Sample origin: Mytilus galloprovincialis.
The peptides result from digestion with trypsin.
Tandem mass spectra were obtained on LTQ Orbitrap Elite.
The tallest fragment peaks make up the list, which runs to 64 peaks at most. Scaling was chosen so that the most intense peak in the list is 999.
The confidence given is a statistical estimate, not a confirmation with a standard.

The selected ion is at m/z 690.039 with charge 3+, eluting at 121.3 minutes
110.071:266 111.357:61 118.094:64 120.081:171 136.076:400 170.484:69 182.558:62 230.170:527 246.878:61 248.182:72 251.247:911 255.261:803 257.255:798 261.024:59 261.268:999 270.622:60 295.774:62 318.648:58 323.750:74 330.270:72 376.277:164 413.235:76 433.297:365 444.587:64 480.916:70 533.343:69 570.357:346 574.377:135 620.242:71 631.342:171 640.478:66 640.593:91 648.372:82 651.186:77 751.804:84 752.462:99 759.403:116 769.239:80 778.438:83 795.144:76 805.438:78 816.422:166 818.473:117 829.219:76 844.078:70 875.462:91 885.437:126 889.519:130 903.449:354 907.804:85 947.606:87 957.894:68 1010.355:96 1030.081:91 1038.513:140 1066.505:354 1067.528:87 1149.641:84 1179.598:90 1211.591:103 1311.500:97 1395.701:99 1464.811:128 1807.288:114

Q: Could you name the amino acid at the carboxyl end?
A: Lysine [K].

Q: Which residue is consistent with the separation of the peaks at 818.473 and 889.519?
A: Delta = 71.046; match: alanine (A) (residue mass 71.037).

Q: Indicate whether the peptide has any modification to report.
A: Yes. The peptide carries the following: a TMT 6/10/11-plex tag on the N-terminus and a TMT 6/10/11-plex tag on K14.

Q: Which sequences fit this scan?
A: [+229.1629]-WSQQGSYLATFHGK[+229.1629], high

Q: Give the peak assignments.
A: 230.170: tag ion, 136.076: immonium Y, 433.297: y2+, 903.449: b6+, 570.357: y3+, 110.071: immonium H, 120.081: immonium F, 631.342: b3+, 816.422: b5+, 376.277: y1+, 889.519: y6+, 885.437: b6-H2O+, 818.473: y5+, 759.403: b4+, 875.462: a6+, 1179.598: b8+

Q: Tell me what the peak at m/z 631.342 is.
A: m/z 631.342 is identified as b3+, representing the first 3 residues (WSQ), charge 1+.

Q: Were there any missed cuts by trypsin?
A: No missed sites.

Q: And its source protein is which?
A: Eukaryotic translation initiation factor 3 subunit B (MGAL_10B008945, A0A8B6GEQ8), residues 222 to 235.

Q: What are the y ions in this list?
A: y1, y2, y3, y5 and y6.